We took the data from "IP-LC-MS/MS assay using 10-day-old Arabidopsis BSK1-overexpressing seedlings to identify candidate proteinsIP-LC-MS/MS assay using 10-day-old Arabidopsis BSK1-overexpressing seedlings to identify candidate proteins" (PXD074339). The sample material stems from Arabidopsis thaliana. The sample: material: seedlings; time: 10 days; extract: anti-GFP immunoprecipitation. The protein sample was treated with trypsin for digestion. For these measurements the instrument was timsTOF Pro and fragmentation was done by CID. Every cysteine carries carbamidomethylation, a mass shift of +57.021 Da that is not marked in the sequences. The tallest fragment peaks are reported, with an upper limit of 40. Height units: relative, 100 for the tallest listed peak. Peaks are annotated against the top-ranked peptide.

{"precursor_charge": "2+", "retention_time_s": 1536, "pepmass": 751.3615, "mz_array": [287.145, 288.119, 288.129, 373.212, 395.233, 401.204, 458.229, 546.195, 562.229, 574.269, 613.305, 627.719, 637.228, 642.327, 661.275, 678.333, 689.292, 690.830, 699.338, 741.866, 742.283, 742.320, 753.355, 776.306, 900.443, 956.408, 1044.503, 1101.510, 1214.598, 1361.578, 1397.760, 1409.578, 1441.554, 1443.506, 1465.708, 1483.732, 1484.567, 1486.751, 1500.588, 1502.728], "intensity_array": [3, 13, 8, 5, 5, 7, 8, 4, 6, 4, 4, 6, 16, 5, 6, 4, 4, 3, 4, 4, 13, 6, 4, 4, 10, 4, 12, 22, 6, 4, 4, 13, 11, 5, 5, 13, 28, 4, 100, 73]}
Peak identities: {"y3": 395.233, "y8": 900.443, "y10": 1044.503, "y11": 1101.510, "y12": 1214.598, "b3": 288.119, "b4": 401.204, "b5": 458.229, "a4": 373.212}
Best candidate: TADLGGSSTTTDFTK, high, 90%
Elemental formula: C62H100N16O27 | Precursor error: +9.4 ppm | Cleavages seen: 5 of 14 | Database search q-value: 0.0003 | Protein match: Isocitrate dehydrogenase [NAD] catalytic subunit 6, mitochondrial (IDH6, Q8LG77) | Protein positions: 354-368 | Organism: Arabidopsis thaliana | Observed mass: 1500.708 Da | Order not fixed by the main ion series: T1-D3, G6-S7, S8-D12, F13-K15